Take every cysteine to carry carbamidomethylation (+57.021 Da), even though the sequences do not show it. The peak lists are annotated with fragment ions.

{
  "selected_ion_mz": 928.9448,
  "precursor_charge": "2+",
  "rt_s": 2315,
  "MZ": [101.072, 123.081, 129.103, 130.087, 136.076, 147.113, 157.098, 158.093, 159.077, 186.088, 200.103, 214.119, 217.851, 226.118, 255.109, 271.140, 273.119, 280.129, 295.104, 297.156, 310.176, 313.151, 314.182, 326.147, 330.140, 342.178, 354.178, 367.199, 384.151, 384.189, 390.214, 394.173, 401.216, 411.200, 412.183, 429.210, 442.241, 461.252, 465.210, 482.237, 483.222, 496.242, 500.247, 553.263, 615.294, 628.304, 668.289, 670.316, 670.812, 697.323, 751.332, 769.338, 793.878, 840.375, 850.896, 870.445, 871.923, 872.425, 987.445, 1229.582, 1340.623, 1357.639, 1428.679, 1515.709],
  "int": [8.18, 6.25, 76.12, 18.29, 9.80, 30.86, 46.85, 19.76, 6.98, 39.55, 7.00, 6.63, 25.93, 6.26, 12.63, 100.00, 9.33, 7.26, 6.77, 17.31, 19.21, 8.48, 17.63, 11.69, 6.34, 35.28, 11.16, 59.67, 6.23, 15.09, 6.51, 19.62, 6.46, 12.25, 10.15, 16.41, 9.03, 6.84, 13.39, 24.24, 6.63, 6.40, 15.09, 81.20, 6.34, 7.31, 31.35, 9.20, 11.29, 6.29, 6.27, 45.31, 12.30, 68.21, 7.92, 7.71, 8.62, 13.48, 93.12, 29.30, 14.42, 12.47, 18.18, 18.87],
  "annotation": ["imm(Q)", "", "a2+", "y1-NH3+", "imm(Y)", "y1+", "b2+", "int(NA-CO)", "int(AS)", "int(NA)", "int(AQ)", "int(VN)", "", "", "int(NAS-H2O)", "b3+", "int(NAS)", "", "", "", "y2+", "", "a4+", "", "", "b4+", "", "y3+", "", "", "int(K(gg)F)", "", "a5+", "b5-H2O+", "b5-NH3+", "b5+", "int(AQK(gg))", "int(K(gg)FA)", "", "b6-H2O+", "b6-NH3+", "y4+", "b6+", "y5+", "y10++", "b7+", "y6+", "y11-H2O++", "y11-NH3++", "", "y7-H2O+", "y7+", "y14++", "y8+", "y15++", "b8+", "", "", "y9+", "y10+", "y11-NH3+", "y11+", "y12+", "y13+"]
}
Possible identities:
  GVNASAQK(gg)FATDGEGYK (0.99)
Modified residues: a diglycine remnant of ubiquitin on K8
Calculated monoisotopic mass: 1855.8701 Da
Error: +2.7 ppm
Protein match: Spectrin beta chain, non-erythrocytic 1 (SPTBN1, Q01082)
Location: 586-602
Taxon: Homo sapiens
Precursor neutral mass: 1855.875 Da
Order not shown by the fragments: G1-V2

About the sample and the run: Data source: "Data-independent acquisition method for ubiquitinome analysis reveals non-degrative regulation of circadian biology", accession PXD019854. The sample derives from Homo sapiens. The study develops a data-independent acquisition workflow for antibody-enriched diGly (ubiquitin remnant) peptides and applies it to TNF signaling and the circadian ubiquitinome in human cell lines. Sample conditions: strain: U2OS; material: cells; treatment: MG132 (proteasome inhibitor); dose: 10 µM; time: 4 h; medium: DMEM with 10% fetal bovine serum; extract: diGly (K-ε-GG) antibody enrichment; fraction: pool P2. The enzyme used for digestion was trypsin. Measured on Q Exactive (HCD).